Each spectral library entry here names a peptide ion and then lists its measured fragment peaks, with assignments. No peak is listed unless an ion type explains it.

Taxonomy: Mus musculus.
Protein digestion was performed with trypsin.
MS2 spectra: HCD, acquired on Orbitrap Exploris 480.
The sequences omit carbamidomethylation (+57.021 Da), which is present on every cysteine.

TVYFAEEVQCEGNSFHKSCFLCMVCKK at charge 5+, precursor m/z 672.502
[241.082,9] int. EE-18|[259.093,19] int. EE|[275.209,12] y2|[283.143,100] int. YF-28|[289.097,13] int. QC|[289.134,18] int. CK|[311.139,42] int. YF|[330.130,26] int. AEE|[348.155,13] int. FAE|[364.185,32] b3|
[382.175,17] int. YFA|[413.193,13] y6^2|[429.198,8] int. AEEV|[435.241,32] y3|[534.309,22] y4|[564.276,10] b5-18|[582.295,18] b5|[665.343,36] y5|[668.309,49] y16^3|[693.320,24] b6-18|
[705.317,23] b18^3|[711.329,67] b6|[730.850,31] y11^2|[758.664,17] b19^3|[764.666,98] y18^3|[799.382,33] y12^2|[807.357,24] y19^3|[812.378,10] a7|[822.371,37] b7-18|[825.375,58] y6|
[840.380,60] b7|[872.914,16] y13^2|[883.389,14] y21^3|[916.424,30] y14^2|[921.430,10] b8-18|[938.450,32] y7|[950.084,16] y23^3|[973.444,19] y15^2|[1001.957,50] y16^2|[1057.476,12] b18^2|
[1066.476,26] y17^2|[1066.975,44] y17^2 iso1|[1085.526,15] y8|[1146.508,58] y18^2|[1202.019,18] b20-18^2|[1210.509,17] y19^2|[1211.027,21] b20^2|[1245.558,10] y9|[1332.587,28] y10
How sure: 0.99